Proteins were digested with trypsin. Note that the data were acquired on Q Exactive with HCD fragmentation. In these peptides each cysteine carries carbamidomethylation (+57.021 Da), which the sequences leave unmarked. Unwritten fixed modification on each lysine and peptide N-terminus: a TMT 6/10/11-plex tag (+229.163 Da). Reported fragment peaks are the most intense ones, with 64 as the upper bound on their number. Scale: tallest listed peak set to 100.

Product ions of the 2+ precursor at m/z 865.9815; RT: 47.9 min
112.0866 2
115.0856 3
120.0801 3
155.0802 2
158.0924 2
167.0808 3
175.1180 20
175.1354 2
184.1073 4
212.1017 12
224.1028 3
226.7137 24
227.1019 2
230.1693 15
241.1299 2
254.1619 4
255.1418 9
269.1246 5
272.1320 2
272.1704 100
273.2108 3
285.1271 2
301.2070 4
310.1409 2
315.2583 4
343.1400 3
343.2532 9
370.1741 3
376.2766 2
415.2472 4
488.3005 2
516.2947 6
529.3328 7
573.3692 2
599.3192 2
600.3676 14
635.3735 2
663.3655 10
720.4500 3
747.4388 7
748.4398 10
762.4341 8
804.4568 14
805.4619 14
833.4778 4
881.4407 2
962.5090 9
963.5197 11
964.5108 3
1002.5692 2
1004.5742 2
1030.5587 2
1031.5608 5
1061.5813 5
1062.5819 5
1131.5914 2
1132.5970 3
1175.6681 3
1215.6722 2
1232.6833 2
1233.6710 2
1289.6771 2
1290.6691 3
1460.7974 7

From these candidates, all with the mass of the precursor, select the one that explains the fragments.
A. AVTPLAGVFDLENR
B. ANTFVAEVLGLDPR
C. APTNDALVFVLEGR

B, i.e. ANTFVAEVLGLDPR. b and y ions that find a matching peak: 2 for A, 11 for B and 3 for C.

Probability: 99%
Matched peaks: 175.1180 -> y1; 272.1704 -> y2; 1215.6722 -> y11; 301.2070 -> b1; 415.2472 -> b2; 516.2947 -> b3; 663.3655 -> b4; 762.4341 -> b5; 833.4778 -> b6; 962.5090 -> b7; 1061.5813 -> b8; 158.0924 -> y1-NH3; 254.1619 -> y2-H2O; 255.1418 -> y2-NH3; 370.1741 -> y3-NH3; 273.2108 -> a1; 488.3005 -> a3; 635.3735 -> a4; 112.0866 -> Imm-R-NH3; 120.0801 -> Imm-F; 230.1693 -> cleaved tag; 963.5197 -> b7 M+1; 964.5108 -> b7 M+2; 1062.5819 -> b8 M+1